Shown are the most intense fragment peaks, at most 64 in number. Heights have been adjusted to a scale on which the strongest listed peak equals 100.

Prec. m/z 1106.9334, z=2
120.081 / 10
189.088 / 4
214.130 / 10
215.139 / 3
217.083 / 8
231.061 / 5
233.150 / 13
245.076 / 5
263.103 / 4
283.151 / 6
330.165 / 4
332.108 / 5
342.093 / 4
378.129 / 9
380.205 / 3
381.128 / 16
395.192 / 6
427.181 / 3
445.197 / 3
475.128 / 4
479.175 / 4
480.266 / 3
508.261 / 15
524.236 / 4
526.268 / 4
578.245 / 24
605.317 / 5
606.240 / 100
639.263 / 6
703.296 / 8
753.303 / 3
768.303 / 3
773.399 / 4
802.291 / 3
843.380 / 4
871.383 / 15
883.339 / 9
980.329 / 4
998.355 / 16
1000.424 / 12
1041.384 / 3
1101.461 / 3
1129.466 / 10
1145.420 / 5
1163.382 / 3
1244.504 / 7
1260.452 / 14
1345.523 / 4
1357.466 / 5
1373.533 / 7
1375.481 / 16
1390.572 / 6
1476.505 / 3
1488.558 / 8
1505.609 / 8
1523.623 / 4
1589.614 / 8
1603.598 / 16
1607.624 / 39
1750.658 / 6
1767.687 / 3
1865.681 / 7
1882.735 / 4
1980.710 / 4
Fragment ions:
120.08 F immonium
189.09 internal DT-CO
214.13 b2+
215.14 y2-H2O+
217.08 internal DT
231.06 internal DD
233.15 y2+
245.08 internal ED
263.10 internal DF
283.15 b3-H3PO4+
330.17 y3-H2O+
332.11 internal DDT
378.13 internal DDF
380.21 b4-H3PO4+
381.13 b3+
395.19 internal PPAE
427.18 internal PAEE
445.20 y4-H2O+
475.13 internal DEDD
479.18 internal FDDT
508.26 b5-H3PO4+
524.24 internal PPAEE
578.25 a5+
605.32 b6-H3PO4+
606.24 b5+
639.26 internal PPAEED
703.30 b6+
753.30 b14-H3PO4++
773.40 b8-H3PO4+
802.29 b14++
871.38 b8+
1000.42 b9+
1041.38 b18++
1129.47 b10+
1244.50 b11+
1373.53 b12+
1390.57 b13-H3PO4+
1488.56 b13+
1505.61 b14-H3PO4+
1589.61 y14-H2O+
1603.60 b14+
1607.62 y14+
1750.66 b15+
1865.68 b16+
1882.74 b17-H3PO4+
1980.71 b17+
Leading candidate: GRS(+79.97)PQPPAEEDEDDFDDTL
Certainty: 99%
Modified residues: phosphorylation on S3; Molecular formula: C88H130N23O42P; Calculated mass: 2211.8481 Da; Intensity explained: 81%; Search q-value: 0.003; From protein: Heterogeneous nuclear ribonucleoprotein U-like protein 1 (HNRNPUL1, Q9BUJ2); Protein's organism: Homo sapiens; Observed mass: 2211.852 Da

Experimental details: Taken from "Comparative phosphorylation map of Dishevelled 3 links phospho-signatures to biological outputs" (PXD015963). Sample origin: Homo sapiens. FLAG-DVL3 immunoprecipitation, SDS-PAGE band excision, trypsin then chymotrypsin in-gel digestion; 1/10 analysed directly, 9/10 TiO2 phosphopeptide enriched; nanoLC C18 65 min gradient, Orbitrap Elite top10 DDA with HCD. Experimental condition: strain: HEK293T; material: cells, anti-FLAG immunoprecipitate (DVL3 gel band); genotype: FLAG-DVL3 overexpression; treatment: NEK2 co-expression; extract: TiO2 phosphopeptide enrichment. The peptides come from proteins digested with trypsin. The measurements used LTQ Orbitrap Elite as the mass spectrometer and HCD for fragmentation.